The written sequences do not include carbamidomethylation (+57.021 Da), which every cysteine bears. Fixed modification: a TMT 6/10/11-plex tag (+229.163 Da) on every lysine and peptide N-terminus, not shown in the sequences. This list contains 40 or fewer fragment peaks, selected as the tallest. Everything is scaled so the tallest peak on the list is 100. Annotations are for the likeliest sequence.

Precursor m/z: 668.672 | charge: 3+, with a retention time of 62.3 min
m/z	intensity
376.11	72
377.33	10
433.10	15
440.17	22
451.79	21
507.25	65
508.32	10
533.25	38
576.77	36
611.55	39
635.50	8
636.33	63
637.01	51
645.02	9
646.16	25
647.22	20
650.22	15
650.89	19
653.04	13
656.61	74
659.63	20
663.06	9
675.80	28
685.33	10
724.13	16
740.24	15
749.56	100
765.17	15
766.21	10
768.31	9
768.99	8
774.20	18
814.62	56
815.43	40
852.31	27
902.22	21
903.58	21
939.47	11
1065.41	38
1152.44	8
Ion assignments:
| m/z | ion |
|---|---|
| 376.11 | y1 +K |
| 507.25 | y2 +M |
| 636.33 | y3 +E |
| 765.17 | y4 +E |
| 852.31 | y5 +S |
| 939.47 | y6 +S |
| 646.16 | b4 |
| 774.20 | b5 +Q |
| 902.22 | b7 +GA |
| 451.79 | b7^2+ |
| 1065.41 | b8 +Y |
| 533.25 | b8^2+ |
| 1152.44 | b9 +S |
| 576.77 | b9^2+ |
| 685.33 | b11^2+ +SE |
| 749.56 | b12^2+ +E |
| 814.62 | b13^2+ +M |
| 675.80 | b11-18^2+ |
| 740.24 | b12-18^2+ |
| 508.32 | y2 isotope |
| 766.21 | y4 isotope |
Matches: {"ESTVQGAYSSEEMK": 0.99}
Modifications: only the fixed ones
Molecular formula: C79[13C]8H140N18[15N]2O31S
Calculated monoisotopic mass: 2002.9923 Da
Protein match: General transcription factor IIE subunit 1 (Gtf2e1, Q9D0D5)
Observed mass: 2002.994 Da

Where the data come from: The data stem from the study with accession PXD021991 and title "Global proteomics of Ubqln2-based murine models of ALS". Organisms in this study: Homo sapiens and Mus musculus. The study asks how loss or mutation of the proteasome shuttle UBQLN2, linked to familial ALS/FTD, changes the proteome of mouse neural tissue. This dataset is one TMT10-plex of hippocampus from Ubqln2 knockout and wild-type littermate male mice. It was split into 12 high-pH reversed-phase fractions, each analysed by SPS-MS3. The sample: material: hippocampus; tmt channels: Ubqln2 knockout and wild type littermates mixed; method: TMT10-plex SPS-MS3, Orbitrap Fusion; fraction: 7. Digested with trypsin. Note that fragmentation was by CID. MS2 resolution: low (0.5 m/z tolerance).